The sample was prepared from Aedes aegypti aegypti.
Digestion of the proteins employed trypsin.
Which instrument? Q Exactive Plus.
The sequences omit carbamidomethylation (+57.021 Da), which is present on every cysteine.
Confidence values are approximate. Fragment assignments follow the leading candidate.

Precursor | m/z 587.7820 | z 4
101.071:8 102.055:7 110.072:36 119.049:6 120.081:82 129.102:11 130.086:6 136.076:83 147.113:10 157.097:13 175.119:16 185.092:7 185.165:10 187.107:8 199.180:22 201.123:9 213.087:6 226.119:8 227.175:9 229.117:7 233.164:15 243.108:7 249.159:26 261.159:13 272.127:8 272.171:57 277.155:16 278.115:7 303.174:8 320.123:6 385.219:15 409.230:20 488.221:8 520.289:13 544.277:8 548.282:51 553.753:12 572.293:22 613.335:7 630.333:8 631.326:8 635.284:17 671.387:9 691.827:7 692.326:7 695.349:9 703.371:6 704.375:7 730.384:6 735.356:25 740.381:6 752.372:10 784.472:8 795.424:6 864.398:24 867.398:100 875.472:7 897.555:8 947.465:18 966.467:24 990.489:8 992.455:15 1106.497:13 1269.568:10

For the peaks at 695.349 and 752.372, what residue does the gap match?
Spacing 57.023 -> glycine (G), residue mass 57.021.

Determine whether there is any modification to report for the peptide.
No, there is none to report.

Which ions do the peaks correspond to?
175.119 y(1) +R; 272.171 y(2) +P; 409.230 y(3) +H; 572.293 y(4) +Y; 735.356 y(5) +Y; 864.398 y(6) +E; 992.455 y(7) +Q; 1106.497 y(8) +N; 553.753 y(8)²⁺; 1269.568 y(9) +Y; 635.284 y(9)²⁺; 691.827 y(10)²⁺ +I; 385.219 b(3) +REV; 548.282 b(4) +Y; 695.349 b(5) +F; 752.372 b(6) +G; 867.398 b(7) +D; 966.467 b(8) +V; 488.221 y(7)-NH3²⁺; 520.289 a(4); 201.123 int EV-CO; 229.117 int EV; 243.108 int NQ; 249.159 int IY-CO; 277.155 int IY; 278.115 int YN; 320.123 int FGD; 101.071 Imm-Q; 102.055 Imm-E; 110.072 Imm-H; 120.081 Imm-F; 136.076 Imm-Y; 692.326 y(10)²⁺ M+1

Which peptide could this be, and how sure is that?
REVYFGDVIYNQEYYHPR
Match confidence: firm, 99%

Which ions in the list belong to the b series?
b3, b4, b5, b6, b7 and b8.

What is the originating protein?
AAEL006138-PA (AaeL_AAEL006138, A0A1S4FCW2), residues 1974 to 1991 (other genes whose proteins hold it: 1).

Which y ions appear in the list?
y1, y2, y3, y4, y5, y6, y7, y8, y9 and y10.

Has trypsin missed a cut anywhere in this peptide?
1 left uncut: after R1.